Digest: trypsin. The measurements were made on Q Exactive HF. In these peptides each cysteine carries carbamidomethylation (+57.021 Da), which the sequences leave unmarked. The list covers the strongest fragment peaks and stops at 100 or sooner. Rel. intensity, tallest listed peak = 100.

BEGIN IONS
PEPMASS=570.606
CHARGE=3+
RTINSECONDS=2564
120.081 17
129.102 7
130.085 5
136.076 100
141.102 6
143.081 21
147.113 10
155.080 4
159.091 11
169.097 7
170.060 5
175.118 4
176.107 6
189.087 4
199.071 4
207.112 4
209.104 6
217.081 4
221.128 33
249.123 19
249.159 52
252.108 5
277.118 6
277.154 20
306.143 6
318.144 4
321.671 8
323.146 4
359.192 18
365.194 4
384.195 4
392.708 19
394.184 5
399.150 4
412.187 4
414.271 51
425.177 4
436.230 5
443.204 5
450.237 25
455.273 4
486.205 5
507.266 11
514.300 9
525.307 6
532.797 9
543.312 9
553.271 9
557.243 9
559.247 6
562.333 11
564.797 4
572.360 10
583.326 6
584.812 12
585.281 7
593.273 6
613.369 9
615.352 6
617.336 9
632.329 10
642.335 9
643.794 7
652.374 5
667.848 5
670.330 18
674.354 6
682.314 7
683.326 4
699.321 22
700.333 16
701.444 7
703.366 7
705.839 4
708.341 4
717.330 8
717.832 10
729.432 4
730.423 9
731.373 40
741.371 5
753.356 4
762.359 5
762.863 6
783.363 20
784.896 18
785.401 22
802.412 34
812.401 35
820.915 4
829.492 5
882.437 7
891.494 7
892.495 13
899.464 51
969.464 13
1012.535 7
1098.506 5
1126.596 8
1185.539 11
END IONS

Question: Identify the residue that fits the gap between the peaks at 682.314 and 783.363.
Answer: The step is 101.049; threonine (T) has residue mass 101.048 and matches it.

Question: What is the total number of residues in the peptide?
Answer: Number of residues: 15.

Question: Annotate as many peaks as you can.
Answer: 147.113: y1; 359.192: y3; 553.271: y5; 682.314: y6; 783.363: y7; 882.437: y8; 969.464: y9; 1098.506: y10; 1185.539: y11; 593.273: y11^2; 643.794: y12^2; 717.330: y13^2; 277.154: b2; 129.102: y1-H2O; 130.085: y1-NH3; 249.159: a2; 425.177: int(TEGH); 120.081: imm(F); 136.076: imm(Y); 717.832: y13^2 M+1

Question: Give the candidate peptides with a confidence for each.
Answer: YLFTSESVTEGHPDK (prob. 99%)

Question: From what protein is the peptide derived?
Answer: S-adenosylmethionine synthase (metK, P72871), residues 11 to 25.

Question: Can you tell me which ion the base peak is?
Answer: The ion imm(Y) gives the peak at m/z 136.076; it corresponds to the immonium ion of tyrosine.